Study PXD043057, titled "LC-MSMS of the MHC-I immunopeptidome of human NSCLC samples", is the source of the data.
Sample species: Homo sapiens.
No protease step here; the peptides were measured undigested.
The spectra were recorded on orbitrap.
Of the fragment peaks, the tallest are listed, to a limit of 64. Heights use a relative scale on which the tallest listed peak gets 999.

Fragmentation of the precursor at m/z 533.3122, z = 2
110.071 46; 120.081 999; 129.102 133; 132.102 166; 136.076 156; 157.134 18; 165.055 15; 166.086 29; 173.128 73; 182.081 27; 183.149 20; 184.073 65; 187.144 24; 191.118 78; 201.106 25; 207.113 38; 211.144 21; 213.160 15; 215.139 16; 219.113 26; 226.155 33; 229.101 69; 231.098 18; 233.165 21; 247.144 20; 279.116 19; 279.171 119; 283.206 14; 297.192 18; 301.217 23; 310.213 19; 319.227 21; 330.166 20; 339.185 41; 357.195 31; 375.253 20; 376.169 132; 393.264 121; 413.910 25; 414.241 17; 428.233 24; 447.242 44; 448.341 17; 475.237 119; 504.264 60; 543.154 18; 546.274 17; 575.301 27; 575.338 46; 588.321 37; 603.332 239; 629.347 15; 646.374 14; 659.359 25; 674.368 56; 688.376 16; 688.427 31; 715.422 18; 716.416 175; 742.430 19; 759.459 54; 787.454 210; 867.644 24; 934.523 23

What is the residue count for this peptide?
Residue count: 9.

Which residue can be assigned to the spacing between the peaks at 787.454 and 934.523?
The observed gap, 147.069, agrees with the residue mass of phenylalanine (F), 147.068.

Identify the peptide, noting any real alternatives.
KPMFVIAFL (near certain)

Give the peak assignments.
m/z 120.08: Imm-F
m/z 132.10: y1
m/z 191.12: internal AF-CO
m/z 201.11: internal PM-CO
m/z 213.16: internal VI
m/z 219.11: internal AF
m/z 226.16: b2
m/z 229.10: internal PM
m/z 247.14: internal FV
m/z 279.12: internal MF
m/z 279.17: y2
m/z 339.19: b3-H2O
m/z 357.20: b3
m/z 376.17: internal PMF
m/z 475.24: internal PMFV
m/z 504.26: b4
m/z 575.34: a5
m/z 588.32: internal PMFVI
m/z 603.33: b5
m/z 659.36: internal PMFVIA
m/z 716.42: b6
m/z 759.46: a7
m/z 787.45: b7
m/z 934.52: b8

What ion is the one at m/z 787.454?
The ion observed at m/z 787.454 is b7. It represents the first 7 residues (KPMFVIA), charge 1+.

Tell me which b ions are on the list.
b2, b3, b4, b5, b6, b7 and b8.